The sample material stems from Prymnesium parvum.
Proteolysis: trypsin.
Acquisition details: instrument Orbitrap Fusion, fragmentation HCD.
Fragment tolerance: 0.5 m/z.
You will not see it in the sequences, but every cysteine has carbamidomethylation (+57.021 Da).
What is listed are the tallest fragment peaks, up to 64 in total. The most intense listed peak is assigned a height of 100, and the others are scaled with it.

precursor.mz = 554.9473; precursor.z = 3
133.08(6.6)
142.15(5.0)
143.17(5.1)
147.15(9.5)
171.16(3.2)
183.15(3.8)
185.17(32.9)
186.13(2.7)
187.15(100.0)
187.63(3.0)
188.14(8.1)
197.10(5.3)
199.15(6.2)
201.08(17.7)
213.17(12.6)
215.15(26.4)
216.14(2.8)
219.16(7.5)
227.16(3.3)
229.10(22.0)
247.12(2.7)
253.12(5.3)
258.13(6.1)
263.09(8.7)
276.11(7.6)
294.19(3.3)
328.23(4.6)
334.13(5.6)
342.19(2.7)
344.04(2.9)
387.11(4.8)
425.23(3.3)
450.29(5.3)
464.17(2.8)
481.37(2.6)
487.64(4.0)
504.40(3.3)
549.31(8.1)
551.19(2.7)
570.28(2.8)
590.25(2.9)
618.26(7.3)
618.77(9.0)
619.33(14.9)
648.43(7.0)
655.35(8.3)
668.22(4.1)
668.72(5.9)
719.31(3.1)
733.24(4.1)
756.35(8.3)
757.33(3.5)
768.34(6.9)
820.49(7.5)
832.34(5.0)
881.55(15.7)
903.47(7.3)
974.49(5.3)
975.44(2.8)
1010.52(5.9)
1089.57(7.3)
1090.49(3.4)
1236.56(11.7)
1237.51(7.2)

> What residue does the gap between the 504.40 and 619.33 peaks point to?
For a gap of 114.93, the match is aspartate (D), with residue mass 115.03.

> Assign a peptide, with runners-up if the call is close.
TILVFDAFHDVEEK
Chance of being right: 99%
Other candidates: none in contention

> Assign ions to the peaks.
{"147.15": "y1", "187.15": "a2", "197.10": "b2-H2O", "215.15": "b2", "258.13": "y2-H2O", "276.11": "y2", "328.23": "b3", "504.40": "y4", "549.31": "precursor-H2O(3+)", "618.77": "y10(2+)", "619.33": "y5", "756.35": "y6", "757.33": "y6+i", "903.47": "y7", "974.49": "y8", "975.44": "y8+i", "1089.57": "y9", "1090.49": "y9+i", "1236.56": "y10", "1237.51": "y10+i"}